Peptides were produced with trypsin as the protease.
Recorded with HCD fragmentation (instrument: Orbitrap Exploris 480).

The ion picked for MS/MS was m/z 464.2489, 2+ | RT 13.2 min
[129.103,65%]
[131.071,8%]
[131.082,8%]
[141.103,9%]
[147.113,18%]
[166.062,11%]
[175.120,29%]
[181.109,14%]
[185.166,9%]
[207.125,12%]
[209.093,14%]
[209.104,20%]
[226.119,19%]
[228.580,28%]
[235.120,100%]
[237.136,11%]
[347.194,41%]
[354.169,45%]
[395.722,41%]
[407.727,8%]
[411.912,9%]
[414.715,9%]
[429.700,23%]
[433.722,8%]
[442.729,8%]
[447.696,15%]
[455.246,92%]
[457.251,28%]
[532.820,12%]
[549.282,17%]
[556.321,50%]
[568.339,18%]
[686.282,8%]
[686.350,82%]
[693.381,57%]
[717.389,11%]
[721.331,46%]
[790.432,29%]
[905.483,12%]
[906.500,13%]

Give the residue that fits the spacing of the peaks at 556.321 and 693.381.
Peak-to-peak difference 137.060; matches histidine (H), residue mass 137.059.

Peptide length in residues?
It contains 8 residues.

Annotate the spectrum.
175.12 is y1 | 457.25 is y4 | 556.32 is y5 | 693.38 is y6 | 347.19 is y6^2 | 790.43 is y7 | 395.72 is y7^2 | 235.12 is b2 | 354.17 is b3-H2O | 207.13 is a2 | 455.25 is prec-H2O^2 | 237.14 is internal HV

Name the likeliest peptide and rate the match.
HPHVANPR, 0.99

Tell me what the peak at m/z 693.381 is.
Peak m/z 693.381 -> y6: the last 6 residues (HVANPR), charge 1+.

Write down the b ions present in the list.
b2.

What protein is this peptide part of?
PCI domain-containing protein 2 (PCID2, Q5JVF3), residues 33 to 40.

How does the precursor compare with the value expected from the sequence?
Expected m/z 464.2490; deviation -0.3 ppm.